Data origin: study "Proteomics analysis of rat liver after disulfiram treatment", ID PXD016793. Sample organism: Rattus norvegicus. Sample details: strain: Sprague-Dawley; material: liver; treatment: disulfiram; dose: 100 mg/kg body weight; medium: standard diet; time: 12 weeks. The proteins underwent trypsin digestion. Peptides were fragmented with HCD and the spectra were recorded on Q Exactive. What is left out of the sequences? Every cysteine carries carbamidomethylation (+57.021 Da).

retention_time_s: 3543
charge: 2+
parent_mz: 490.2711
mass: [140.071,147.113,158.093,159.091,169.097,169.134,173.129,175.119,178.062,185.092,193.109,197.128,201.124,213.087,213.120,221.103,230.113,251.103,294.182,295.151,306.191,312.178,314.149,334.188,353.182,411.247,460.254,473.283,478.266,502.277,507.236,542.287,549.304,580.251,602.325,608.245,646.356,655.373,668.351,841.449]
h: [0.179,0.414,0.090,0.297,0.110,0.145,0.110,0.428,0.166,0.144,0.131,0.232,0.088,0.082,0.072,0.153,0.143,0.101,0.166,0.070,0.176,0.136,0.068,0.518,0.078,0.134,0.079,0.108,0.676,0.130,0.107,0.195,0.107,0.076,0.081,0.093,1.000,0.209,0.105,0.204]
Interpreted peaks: y1 at 147.11 | y2 at 294.18 | y4 at 478.27 | y5 at 549.30 | y6 at 646.36 | b2 at 197.13 | b3 at 334.19 | b5 at 502.28 | y4-H2O at 460.25 | b7-H2O at 668.35 | a2 at 169.13 | a3 at 306.19 | internal-PA at 169.10 | internal-PS at 185.09 | internal-PAPS at 353.18
Call: (+26)-IGHPAPSFK [probable, 90%]
Mods: an acetaldehyde adduct on the N-terminus; Theoretical neutral mass: 978.5287 Da; Mass error: -1.1 ppm; Bonds covered: 6 of 8; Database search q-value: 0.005; Precursor neutral mass: 978.528 Da; Residues whose order the peaks leave open: I1-G2, P6-S7